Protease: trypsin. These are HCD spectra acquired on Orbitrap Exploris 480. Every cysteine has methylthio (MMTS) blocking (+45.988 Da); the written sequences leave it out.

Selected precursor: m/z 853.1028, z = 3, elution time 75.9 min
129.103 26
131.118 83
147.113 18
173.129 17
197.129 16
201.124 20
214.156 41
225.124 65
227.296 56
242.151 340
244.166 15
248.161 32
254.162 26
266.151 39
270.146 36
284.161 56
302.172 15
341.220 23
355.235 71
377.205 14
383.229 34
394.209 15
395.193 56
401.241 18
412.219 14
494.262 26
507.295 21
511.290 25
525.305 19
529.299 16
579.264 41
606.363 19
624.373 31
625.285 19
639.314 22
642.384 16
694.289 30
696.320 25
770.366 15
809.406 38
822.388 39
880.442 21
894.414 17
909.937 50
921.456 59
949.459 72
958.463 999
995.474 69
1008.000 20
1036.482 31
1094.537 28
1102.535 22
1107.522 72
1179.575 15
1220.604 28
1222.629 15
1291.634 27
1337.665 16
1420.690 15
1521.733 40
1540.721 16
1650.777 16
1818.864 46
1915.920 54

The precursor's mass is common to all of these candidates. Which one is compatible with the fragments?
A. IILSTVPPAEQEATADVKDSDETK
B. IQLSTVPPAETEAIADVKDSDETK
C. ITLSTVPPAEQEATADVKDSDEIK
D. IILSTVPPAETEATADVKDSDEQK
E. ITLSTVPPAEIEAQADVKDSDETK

B, sequence IQLSTVPPAETEAIADVKDSDETK. Matched b and y fragment ions: 10 for A, 22 for B, 5 for C, 2 for D and 10 for E.

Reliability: secure
Marked peaks: {"y1-H2O": 129.103, "y1": 147.113, "LS-CO internal": 173.129, "VP internal": 197.129, "LS internal": 201.124, "a2": 214.156, "b2-NH3": 225.124, "b2": 242.151, "y2": 248.161, "PPA internal": 266.151, "LST-H2O internal": 284.161, "LST internal": 302.172, "b3": 355.235, "y3": 377.205, "PPAE internal": 395.193, "LSTV internal": 401.241, "b5-H2O": 525.305, "y5": 579.264, "b6-H2O": 624.373, "PPAETE internal": 625.285, "b6": 642.384, "y6": 694.289, "y7": 822.388, "y17^2+": 909.937, "y8": 921.456, "y18-H2O^2+": 949.459, "y18^2+": 958.463, "y19^2+": 1008.000, "y9": 1036.482, "y10": 1107.522, "y11": 1220.604, "y12": 1291.634, "y13": 1420.690, "y14": 1521.733, "y15": 1650.777, "y17": 1818.864, "y18": 1915.920}